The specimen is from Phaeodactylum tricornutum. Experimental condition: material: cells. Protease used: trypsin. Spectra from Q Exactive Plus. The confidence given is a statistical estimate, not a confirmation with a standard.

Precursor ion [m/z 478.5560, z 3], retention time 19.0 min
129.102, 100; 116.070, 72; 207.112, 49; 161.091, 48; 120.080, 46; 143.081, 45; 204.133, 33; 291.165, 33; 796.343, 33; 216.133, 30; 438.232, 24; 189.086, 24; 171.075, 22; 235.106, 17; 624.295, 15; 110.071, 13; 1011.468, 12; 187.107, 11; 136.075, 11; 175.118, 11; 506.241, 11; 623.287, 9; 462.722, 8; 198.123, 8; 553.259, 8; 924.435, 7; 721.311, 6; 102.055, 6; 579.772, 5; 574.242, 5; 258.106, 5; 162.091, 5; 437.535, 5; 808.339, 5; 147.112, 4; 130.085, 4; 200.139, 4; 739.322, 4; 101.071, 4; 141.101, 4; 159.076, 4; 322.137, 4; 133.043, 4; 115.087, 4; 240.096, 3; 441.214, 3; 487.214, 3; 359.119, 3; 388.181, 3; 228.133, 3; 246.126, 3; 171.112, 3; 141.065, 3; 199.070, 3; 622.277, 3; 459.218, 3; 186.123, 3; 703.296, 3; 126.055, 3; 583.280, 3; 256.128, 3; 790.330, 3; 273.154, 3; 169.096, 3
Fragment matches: none
Ranking: no confident match
Neutral mass: 1432.646 Da